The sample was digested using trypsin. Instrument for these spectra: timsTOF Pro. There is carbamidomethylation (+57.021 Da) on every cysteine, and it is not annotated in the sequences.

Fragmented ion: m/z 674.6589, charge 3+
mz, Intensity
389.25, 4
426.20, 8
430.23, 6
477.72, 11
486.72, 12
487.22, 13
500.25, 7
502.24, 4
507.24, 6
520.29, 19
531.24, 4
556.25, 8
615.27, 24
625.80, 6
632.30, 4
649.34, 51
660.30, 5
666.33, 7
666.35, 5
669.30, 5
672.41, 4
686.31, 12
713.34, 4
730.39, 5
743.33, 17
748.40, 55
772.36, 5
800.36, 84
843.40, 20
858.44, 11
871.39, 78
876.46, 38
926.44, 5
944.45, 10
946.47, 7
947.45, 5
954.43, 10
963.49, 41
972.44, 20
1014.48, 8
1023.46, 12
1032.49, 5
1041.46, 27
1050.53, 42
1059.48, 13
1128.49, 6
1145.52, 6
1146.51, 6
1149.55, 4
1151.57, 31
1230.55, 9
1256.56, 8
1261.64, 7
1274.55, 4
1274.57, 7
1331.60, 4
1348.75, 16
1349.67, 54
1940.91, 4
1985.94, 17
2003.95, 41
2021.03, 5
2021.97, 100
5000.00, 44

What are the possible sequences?
DRLDDAGGATSSQVEMNKK
Probability: 99%

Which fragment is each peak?
389.25 (y3); 430.23 (y7-NH3++); 477.72 (b10-H2O++); 486.72 (b10++); 487.22 (b10++ 13C); 500.25 (b4); 520.29 (y4); 615.27 (b5); 632.30 (y5-NH3); 649.34 (y5); 686.31 (b6); 730.39 (y6-H2O); 743.33 (b7); 748.40 (y6); 772.36 (a8); 800.36 (b8); 843.40 (a9); 871.39 (b9); 876.46 (y7); 944.45 (a10); 946.47 (y8-NH3); 954.43 (b10-H2O); 963.49 (y8); 972.44 (b10); 1041.46 (b11-H2O); 1050.53 (y9); 1059.48 (b11); 1128.49 (b12-H2O); 1146.51 (b12); 1151.57 (y10); 1256.56 (b13-H2O); 1274.57 (b13); 2021.97 (p)

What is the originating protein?
Myosin heavy chain (EDS130_LOCUS32064, A0A815FLX4, Adineta ricciae), residues 1147 to 1165; it is shared, with other genes numbering 10.

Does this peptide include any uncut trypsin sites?
The chain stayed uncut after R2 and K18, which makes 2.